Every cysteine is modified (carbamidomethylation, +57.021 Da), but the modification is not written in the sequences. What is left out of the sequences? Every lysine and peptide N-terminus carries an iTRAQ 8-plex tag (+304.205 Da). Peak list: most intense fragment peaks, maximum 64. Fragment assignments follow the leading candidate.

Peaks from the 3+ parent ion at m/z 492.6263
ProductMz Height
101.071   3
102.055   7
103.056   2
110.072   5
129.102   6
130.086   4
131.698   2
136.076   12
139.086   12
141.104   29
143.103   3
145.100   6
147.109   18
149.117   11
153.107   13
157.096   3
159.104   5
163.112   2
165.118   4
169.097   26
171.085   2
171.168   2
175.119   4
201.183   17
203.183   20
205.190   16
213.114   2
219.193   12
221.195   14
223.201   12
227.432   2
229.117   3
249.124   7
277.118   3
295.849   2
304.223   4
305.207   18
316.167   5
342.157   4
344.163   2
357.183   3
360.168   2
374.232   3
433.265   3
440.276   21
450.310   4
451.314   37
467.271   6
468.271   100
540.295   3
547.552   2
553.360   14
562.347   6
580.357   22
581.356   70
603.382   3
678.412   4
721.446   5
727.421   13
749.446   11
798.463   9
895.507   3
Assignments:
ion	m/z
imm E	102.055
imm Y	136.076
int PA	169.097
int FE	277.118
a1	440.276
y1	451.314
b1	468.271
a2	553.360
y2-H2O	562.347
y2	580.357
b2	581.356
b3	678.412
a4	721.446
y3	727.421
b4	749.446
y4	798.463
y5	895.507
Proposed sequence: YLPAFEK [confident]
PTMs: only the fixed ones | Elemental formula: C57[13C]14H110N14[15N]2O17 | Calculated mass: 1474.8645 Da | Cleavages seen: 6 of 6

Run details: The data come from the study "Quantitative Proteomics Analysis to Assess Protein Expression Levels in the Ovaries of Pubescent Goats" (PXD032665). Sampled organism(s): Capra hircus. Recorded for this sample: strain: Anhui white goat; material: ovary; itraq mix: prepubertal and pubertal ovaries. The proteins had been digested by trypsin. Source instrument: Q Exactive HF.